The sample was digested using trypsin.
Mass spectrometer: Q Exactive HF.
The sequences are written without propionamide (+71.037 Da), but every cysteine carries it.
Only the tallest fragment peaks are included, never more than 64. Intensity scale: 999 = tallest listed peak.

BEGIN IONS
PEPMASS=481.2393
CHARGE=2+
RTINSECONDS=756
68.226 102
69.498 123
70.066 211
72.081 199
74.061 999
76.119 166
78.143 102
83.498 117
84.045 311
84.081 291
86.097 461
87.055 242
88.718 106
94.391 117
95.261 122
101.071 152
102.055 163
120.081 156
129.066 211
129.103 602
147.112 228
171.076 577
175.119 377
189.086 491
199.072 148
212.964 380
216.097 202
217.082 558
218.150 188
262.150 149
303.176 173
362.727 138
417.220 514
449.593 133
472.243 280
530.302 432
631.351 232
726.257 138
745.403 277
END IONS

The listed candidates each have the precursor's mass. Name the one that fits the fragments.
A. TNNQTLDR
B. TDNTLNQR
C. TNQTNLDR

B

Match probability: 0.99
Peaks accounted for:
74.061 → a(1)
84.045 → imm(Q-17)
86.097 → imm(L/I)
87.055 → imm(N)
101.071 → imm(Q)
175.119 → y(1)
189.086 → a(2)
199.072 → b(2)-18
216.097 → int. NT
217.082 → b(2)
303.176 → y(2)
417.220 → y(3)
530.302 → y(4)
631.351 → y(5)